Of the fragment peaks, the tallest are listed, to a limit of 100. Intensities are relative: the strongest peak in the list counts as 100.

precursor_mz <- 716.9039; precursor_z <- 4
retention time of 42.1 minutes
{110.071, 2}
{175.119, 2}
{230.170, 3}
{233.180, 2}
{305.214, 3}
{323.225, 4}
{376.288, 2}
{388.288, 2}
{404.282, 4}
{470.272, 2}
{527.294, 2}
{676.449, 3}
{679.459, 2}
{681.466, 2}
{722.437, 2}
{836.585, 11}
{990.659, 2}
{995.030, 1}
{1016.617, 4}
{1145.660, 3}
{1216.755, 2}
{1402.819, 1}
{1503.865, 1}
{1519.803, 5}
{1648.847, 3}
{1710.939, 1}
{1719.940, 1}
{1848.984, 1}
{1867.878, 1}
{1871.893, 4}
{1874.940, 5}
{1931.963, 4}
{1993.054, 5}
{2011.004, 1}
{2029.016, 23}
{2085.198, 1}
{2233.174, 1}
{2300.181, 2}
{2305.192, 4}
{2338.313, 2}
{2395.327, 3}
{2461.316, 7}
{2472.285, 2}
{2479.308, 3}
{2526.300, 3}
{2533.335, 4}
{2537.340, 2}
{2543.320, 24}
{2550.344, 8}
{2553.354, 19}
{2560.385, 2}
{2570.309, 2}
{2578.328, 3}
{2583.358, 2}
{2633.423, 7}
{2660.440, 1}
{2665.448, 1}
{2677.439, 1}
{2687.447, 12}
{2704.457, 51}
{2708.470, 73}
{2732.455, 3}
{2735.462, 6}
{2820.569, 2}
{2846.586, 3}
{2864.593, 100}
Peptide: [+304.2071]-VK[+304.2071]PGPEEGTSEEGK[+304.2071]GPPTR
Reliability: 0.99
PTMs: a TMTpro tag on the N-terminus, a TMTpro tag on K2 and a TMTpro tag on K14 | Mass error: +0.1 ppm | Cleavages seen: 13 of 18 | Peptide ends: one end was not made by the enzyme
Fragment ions:
175.12  y1
305.21  tag ion
376.29  a1
404.28  b1
470.27  y4
527.29  y5
836.59  b2
990.66  b4
1016.62  y7
1145.66  y8
1216.76  b6
1402.82  b8
1503.87  b9
1519.80  y12
1648.85  y13
1719.94  b11
1848.98  b12
1874.94  y15
1931.96  y16
2011.00  y17-H2O
2029.02  y17
2338.31  b14
2395.33  b15
2461.32  y18
2864.59  precursor

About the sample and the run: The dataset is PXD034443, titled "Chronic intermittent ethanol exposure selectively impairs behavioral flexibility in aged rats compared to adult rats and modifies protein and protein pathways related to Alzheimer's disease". Sample organism: Rattus norvegicus. Recorded for this sample: material: hippocampus; time: young adult (8 weeks old at start); tmt mix: ethanol gavage and water gavage rats; fraction: 3. Proteolytic enzyme: trypsin. Instrument of acquisition: Q Exactive HF.